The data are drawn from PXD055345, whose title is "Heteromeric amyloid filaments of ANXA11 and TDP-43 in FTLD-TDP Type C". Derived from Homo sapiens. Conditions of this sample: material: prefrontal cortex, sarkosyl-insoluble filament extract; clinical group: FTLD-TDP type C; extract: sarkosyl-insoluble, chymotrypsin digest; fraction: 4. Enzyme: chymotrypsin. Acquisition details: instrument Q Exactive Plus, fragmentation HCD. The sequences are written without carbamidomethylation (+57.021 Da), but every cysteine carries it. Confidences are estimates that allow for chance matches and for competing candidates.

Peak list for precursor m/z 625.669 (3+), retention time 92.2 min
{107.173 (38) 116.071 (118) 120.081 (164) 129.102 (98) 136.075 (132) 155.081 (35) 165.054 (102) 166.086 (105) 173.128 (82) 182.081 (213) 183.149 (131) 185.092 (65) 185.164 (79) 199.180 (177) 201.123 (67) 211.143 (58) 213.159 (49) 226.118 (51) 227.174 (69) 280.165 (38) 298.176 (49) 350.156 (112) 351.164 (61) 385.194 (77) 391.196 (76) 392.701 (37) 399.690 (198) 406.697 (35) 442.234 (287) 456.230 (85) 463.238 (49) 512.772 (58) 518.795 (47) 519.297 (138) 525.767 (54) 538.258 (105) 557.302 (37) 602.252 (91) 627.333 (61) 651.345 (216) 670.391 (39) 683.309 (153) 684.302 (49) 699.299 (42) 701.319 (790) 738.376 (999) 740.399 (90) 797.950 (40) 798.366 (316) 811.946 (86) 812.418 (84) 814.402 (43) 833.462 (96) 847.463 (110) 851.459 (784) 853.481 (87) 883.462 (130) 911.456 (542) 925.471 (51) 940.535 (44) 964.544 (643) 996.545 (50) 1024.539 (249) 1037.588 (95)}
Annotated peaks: imm(Y) (136.075), int(IS-CO) (173.128), y1+ (182.081), int(PI-CO) (183.149), int(IL-CO) (199.180), int(IS) (201.123), int(PI) (211.143), b3-H2O+ (226.118), int(IL) (227.174), b7++ (351.164), b8++ (399.690), b9++ (456.230), b10++ (512.772), y4+ (538.258), y5+ (651.345), b7-H2O+ (683.309), b7+ (701.319), y6+ (738.376), b8+ (798.366), b15++ (811.946), b16++ (847.463), y7+ (851.459), a9+ (883.462), b9+ (911.456), y8+ (964.544), a10+ (996.545), b10+ (1024.539)
ID: VSGRDADPILISLREAY
Confidence in the match: 99%
PTMs: none; Molecular formula: C82H135N23O27; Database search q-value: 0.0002; Protein's organism: Homo sapiens; Observed mass: 1873.985 Da